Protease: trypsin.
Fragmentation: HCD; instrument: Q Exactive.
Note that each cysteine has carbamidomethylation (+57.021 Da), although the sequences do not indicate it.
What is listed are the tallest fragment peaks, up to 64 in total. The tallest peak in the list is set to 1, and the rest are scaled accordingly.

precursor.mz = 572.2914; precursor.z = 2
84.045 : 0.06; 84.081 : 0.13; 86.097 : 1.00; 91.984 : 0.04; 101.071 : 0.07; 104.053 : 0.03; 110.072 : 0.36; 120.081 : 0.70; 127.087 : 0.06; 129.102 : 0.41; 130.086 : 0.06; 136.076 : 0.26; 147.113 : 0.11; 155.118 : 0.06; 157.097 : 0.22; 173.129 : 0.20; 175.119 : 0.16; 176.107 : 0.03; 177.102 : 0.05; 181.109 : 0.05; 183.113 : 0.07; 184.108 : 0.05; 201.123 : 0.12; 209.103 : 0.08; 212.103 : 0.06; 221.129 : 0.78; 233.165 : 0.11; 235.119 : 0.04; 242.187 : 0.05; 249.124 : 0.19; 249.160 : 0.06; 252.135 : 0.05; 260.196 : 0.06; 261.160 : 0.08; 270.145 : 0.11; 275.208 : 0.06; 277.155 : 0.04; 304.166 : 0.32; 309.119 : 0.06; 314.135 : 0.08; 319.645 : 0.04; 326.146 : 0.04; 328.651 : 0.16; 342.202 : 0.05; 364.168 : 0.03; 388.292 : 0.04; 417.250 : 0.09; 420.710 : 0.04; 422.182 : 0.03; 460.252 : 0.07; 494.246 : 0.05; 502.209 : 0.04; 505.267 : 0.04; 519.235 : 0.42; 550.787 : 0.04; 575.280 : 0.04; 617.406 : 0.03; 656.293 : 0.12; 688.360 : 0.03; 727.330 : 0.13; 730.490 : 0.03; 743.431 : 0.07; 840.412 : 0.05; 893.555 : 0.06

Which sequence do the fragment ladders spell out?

Precursor record: m/z 572.2914 | charge 2+ | neutral mass 1142.568 Da.

y series from the C-terminal end, starting value H2O + H+ (19.018):
y1 175.119: +156.101 = R
y3 422.182: +247.063 = a gap that could be C(+57.02) + S
y4 519.235: +97.053 = P
y5 656.293: +137.058 = H
y6 727.330: +71.037 = A
y7 840.412: +113.082 = L/I
Mass difference, last y ion to MH+: 303.16 = a gap that could be F + R

b-ion series, N-terminus onward, starting at 1.007 (a proton):
b? 157.097: +156.090 = a gap that could be R, or G + V
b? 304.166: +147.069 = F
b? 417.250: +113.084 = L/I

Partial sequence: [156.090 Da]FLAHP[247.063 Da]R. I and L are not distinguished.

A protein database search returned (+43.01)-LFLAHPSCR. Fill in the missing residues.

Gap 156.090 -> (+43.01)-L (156.090)
Gap 247.063 -> SC(+57.02) (247.063)
Total: 1142.565 Da calculated, 1142.568 Da from the precursor.

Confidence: fairly high, 90%
Matched peaks:
175.119  y1
422.182  y3
519.235  y4
656.293  y5
328.651  y5^2
727.330  y6
364.168  y6^2
840.412  y7
420.710  y7^2
494.246  y8^2
157.097  b1
304.166  b2
417.250  b3
502.209  y4-NH3
319.645  y5-H2O^2
129.102  a1
181.109  internal-AH-CO
209.103  internal-AH
233.165  internal-FL-CO
235.119  internal-HP
261.160  internal-FL
86.097  immonium L/I
110.072  immonium H
120.081  immonium F